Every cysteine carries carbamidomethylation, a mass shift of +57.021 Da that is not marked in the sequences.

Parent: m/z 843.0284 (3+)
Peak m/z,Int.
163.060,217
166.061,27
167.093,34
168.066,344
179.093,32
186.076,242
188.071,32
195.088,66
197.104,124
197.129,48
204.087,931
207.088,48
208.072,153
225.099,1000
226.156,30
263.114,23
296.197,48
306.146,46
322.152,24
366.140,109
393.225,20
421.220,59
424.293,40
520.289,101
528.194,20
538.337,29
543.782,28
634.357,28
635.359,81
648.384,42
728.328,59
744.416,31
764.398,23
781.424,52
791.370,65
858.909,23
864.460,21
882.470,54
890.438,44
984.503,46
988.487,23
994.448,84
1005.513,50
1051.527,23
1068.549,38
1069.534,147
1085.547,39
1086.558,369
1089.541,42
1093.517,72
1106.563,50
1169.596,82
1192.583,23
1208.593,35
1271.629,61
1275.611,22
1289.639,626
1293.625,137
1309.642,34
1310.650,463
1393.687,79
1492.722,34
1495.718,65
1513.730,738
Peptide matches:
  SHPVVKNN[Glycan:HexNAc2Hex5]ETW [0.90]
Bonds covered: 7 of 10 | Taxon: Caenorhabditis elegans | Neutral mass: 2526.063 Da | Residues whose order the peaks leave open: S1-H2, N7-E9
Peak labels: [(168.07, "HexNAc-2H2O oxonium"), (186.08, "HexNAc-H2O oxonium"), (197.10, "a2"), (197.13, "int(PV)"), (204.09, "HexNAc oxonium"), (207.09, "b2-H2O"), (225.10, "b2"), (296.20, "int(PVV)"), (306.15, "y2"), (322.15, "b3"), (366.14, "HexHexNAc oxonium"), (393.23, "a4"), (421.22, "b4"), (424.29, "int(PVVK)"), (520.29, "b5"), (528.19, "Hex2HexNAc oxonium"), (538.34, "int(PVVKN)"), (543.78, "y9^2"), (648.38, "b6"), (744.42, "b7-H2O"), (791.37, "y6"), (858.91, "Y2^2"), (890.44, "y7"), (988.49, "b9-NH3"), (1005.51, "b9"), (1068.55, "y9-H2O"), (1069.53, "y9-NH3"), (1086.56, "y9"), (1089.54, "b10-NH3"), (1106.56, "b10"), (1310.65, "Y0"), (1513.73, "Y1")]

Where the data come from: Organism(s): Caenorhabditis elegans. Experimental condition: strain: syp-4::ha(ie29); gfp::cosa-1(meIs8); genotype: HA-tagged SYP-4, GFP-tagged COSA-1; material: meiotic nuclei from germline; time: young adult (48 hours after L1); medium: peptone-enriched nematode growth medium with E. coli OP50; treatment: bait: anti-HA antibody (SYP-4::HA); extract: anti-HA immunoprecipitation, in-gel digestion. Proteins were cut into peptides with chymotrypsin.